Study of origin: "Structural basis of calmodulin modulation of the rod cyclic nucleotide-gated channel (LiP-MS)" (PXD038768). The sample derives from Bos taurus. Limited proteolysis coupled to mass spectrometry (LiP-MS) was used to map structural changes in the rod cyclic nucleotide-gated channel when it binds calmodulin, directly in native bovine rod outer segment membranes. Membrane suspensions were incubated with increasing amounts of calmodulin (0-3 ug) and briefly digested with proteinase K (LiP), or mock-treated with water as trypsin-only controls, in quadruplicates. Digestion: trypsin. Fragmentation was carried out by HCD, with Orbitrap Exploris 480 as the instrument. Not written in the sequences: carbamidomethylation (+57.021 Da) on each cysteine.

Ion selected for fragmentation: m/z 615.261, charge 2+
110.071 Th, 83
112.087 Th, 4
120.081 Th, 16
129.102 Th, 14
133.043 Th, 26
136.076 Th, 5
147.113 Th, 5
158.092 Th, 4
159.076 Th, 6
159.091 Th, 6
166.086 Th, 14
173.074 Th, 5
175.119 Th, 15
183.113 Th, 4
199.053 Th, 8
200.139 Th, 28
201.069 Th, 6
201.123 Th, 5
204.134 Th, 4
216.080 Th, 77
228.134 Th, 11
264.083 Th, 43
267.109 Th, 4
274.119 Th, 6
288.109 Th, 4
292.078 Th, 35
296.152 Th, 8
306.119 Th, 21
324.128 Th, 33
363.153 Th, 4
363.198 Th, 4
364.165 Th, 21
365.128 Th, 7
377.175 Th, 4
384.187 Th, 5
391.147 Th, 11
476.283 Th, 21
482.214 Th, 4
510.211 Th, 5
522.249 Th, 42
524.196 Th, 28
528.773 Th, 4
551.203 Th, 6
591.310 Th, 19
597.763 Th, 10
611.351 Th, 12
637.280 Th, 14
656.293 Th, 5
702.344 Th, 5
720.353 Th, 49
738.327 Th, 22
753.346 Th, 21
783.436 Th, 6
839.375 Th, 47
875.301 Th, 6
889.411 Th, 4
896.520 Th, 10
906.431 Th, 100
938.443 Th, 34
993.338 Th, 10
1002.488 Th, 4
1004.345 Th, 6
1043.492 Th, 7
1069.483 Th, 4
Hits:
#1 CMVTTLCCGK (99%)
PTMs: only the fixed ones
Backbone bonds with an ion: 9 of 9
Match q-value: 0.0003
Taxon: Bos taurus
Termini: one end was not made by the enzyme
Fragment assignments:
- 129.102: y1-H2O
- 133.043: a1
- 147.113: y1
- 204.134: y2
- 264.083: a2
- 292.078: b2
- 363.153: a3
- 364.165: y3
- 391.147: b3
- 524.196: y4
- 637.280: y5
- 738.327: y6
- 839.375: y7
- 938.443: y8
- 1069.483: y9